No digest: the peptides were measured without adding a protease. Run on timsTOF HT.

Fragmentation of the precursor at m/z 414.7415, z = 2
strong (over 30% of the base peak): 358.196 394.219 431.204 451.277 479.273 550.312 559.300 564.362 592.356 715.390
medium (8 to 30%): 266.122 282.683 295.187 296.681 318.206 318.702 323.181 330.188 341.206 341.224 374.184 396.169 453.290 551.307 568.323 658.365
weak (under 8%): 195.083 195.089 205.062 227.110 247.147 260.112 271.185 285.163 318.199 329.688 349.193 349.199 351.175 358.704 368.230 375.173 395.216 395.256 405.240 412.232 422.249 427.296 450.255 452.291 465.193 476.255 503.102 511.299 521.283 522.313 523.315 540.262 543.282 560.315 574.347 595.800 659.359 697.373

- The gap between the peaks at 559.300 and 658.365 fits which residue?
  A gap of 99.065 fits valine (V), residue mass 99.068.

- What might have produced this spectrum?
  LGVKGHAF
Certainty: almost certain

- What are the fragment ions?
    374.184 y(3)+
  431.204 y(4)+
  559.300 y(5)+
  658.365 y(6)+
  329.688 y(6)++
  715.390 y(7)+
  358.196 y(7)++
  592.356 b(6)+
  296.681 b(6)++
  574.347 b(6)-H2O+
  564.362 a(6)+
  195.089 int(GH)
  266.122 int(GHA)
  323.181 int(KGH)
  394.219 int(KGHA)
  422.249 int(VKGH)

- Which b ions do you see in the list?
  b6.

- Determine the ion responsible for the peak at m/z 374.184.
  m/z: 374.184 | Ion: y(3)+ | Description: the last 3 residues (HAF), charge 1+

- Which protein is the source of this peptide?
  Transcription factor JunB (Junb, P09450), residues 337 to 344.